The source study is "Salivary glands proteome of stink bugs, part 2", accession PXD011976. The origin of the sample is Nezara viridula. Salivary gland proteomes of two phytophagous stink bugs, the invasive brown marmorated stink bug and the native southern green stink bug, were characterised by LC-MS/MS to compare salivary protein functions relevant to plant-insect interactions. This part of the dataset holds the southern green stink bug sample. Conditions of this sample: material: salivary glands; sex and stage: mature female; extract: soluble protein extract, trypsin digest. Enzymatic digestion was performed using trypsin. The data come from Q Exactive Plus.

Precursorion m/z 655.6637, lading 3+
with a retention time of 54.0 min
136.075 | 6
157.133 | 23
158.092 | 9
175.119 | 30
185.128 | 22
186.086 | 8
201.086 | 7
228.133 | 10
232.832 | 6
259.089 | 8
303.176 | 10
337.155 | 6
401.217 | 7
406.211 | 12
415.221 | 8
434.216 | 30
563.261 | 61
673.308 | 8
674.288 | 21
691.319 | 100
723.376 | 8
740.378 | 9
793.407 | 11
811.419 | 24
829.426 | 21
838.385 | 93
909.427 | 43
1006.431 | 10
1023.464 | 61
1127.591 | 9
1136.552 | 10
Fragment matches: 175.119 = y1 +R; 303.176 = y2 +Q; 434.216 = y3 +M; 563.261 = y4 +E; 691.319 = y5 +Q; 838.385 = y6 +F; 909.427 = y7 +A; 1023.464 = y8 +N; 1136.552 = y9 +L; 185.128 = b2 +LA; 829.426 = b8; 1127.591 = b11 +LNA; 158.092 = y1-NH3; 673.308 = y5-H2O; 674.288 = y5-NH3; 337.155 = y5-H2O^2+; 1006.431 = y8-NH3; 740.378 = b7-H2O; 811.419 = b8-H2O; 157.133 = a2; 186.086 = internal NA; 201.086 = internal AE; 228.133 = internal LN; 259.089 = internal EE
Peptide call: LAEELTTALNAFQEMQR (prob. 99%)
PTMs: none
Molecular formula: C84H137N23O29S
Monoisotopic mass: 1963.9673 Da
Explained intensity: 92%
Bond coverage: 10 of 16
Protein: Uncharacterized protein (NEZAVI_LOCUS5408, A0A9P0EDX4)
Organism: Nezara viridula